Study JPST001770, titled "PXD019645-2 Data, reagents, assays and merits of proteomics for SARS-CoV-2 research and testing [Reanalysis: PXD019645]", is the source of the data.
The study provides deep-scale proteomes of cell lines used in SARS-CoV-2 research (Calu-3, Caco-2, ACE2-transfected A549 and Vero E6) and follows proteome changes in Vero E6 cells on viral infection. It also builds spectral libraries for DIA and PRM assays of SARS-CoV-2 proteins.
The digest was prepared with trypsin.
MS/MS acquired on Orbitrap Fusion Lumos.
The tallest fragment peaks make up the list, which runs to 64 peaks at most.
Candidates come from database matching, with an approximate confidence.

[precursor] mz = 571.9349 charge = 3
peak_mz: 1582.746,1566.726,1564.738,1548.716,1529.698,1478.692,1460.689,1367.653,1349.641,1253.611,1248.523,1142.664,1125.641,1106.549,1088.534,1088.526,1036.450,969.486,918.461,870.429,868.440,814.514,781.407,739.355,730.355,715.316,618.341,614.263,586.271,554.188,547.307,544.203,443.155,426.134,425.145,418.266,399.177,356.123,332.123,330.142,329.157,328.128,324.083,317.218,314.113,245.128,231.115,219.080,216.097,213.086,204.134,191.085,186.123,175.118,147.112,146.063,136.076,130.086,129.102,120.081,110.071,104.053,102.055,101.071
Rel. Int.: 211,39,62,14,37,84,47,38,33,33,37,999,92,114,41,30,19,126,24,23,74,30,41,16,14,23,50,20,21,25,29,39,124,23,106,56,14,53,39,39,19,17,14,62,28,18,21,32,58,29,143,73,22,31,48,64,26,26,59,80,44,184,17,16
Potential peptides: {"MSQNFHTSYAETLGK": 0.99}
Mods: none; Formula: C74H112N20O25S; Intensity explained: 48%; Backbone bonds with an ion: 14 of 14; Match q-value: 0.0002; Precursor neutral mass: 1712.783 Da
Annotated peaks: y1 (147.112), y2 (204.134), y3 (317.218), y4 (418.266), y5 (547.307), y6 (618.341), y7 (781.407), y8 (868.440), y9 (969.486), y10 (1106.549), y11 (1253.611), y12 (1367.653), y14 (1582.746), b2 (219.080), y1-H2O (129.102), y1-NH3 (130.086), y2-H2O (186.123), y10-H2O (1088.534), y12-H2O (1349.641), y13-NH3 (1478.692), y13-H2O^2+ (739.355), y14-H2O (1564.738), a2 (191.085), internal SQ (216.097), internal SQN (330.142), internal NFH (399.177), imm(Q) (101.071), imm(E) (102.055), imm(M) (104.053), imm(H) (110.071), imm(F) (120.081), imm(Y) (136.076)